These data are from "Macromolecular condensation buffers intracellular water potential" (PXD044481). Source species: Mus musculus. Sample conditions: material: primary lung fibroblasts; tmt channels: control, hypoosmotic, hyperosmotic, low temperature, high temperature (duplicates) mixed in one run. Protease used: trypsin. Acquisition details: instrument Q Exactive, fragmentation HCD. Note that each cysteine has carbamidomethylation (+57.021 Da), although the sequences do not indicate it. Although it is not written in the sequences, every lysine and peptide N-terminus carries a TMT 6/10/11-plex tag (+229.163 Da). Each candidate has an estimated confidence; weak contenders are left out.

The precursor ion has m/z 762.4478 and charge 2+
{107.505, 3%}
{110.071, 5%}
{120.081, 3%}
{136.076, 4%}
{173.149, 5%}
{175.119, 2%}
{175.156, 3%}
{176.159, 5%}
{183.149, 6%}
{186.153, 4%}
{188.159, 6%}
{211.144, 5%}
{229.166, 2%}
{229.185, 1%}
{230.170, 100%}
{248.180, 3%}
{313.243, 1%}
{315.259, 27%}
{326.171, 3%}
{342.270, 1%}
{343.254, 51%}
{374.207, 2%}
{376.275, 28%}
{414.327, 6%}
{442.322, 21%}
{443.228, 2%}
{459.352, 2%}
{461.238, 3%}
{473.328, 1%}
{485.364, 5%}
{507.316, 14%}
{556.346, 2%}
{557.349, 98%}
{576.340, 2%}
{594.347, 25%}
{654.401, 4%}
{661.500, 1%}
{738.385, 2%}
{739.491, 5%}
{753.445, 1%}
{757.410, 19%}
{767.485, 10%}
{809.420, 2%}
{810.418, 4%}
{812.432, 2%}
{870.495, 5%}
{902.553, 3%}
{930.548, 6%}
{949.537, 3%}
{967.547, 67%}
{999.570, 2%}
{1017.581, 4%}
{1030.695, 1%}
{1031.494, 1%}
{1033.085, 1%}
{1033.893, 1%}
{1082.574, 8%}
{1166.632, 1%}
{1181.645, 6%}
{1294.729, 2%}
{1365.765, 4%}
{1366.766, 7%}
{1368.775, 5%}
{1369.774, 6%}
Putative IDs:
1) LVDPLYSMK - 0.99
Formula: C65[13C]8H120N12[15N]2O18S; Theoretical neutral mass: 1522.8835 Da; Intensity explained: 84%; Bond coverage: 8 of 8; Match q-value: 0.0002; Source protein: Glucosamine-6-phosphate deaminase 2 (Gnpda2, Q9CRC9); Position in protein: 265-273; Taxon: Mus musculus; Neutral mass: 1522.881 Da
Matched peaks: 376.275 is y1; 507.316 is y2; 594.347 is y3; 757.410 is y4; 870.495 is y5; 967.547 is y6; 1082.574 is y7; 1181.645 is y8; 343.254 is b1; 442.322 is b2; 557.349 is b3; 654.401 is b4; 767.485 is b5; 930.548 is b6; 1017.581 is b7; 576.340 is y3-H2O; 949.537 is y6-H2O; 999.570 is b7-H2O; 315.259 is a1; 414.327 is a2; 739.491 is a5; 902.553 is a6; 753.445 is parent-H2O^2; 183.149 is internal-PL-CO; 211.144 is internal-PL; 326.171 is internal-DPL; 374.207 is internal-PLY; 461.238 is internal-PLYS; 136.076 is Y immonium; 230.170 is tag ion